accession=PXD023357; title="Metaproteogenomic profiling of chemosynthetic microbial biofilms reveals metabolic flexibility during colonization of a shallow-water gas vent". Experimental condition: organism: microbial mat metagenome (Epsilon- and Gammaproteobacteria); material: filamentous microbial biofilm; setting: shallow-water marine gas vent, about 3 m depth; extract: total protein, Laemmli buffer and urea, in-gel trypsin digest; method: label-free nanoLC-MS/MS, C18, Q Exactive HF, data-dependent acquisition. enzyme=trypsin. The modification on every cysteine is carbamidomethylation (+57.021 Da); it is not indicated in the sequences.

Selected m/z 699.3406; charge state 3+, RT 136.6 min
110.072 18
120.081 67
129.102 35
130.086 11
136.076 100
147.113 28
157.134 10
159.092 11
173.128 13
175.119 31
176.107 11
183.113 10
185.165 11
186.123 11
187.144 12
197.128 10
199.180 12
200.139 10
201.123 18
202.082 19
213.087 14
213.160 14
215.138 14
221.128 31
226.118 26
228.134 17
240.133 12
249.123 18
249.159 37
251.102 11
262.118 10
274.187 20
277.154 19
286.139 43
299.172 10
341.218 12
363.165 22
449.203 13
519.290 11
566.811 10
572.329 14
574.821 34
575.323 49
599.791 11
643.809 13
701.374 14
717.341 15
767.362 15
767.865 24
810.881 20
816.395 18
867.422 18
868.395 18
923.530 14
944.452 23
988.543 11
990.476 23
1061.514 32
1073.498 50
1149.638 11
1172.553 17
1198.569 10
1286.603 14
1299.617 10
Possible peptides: no peptide assigned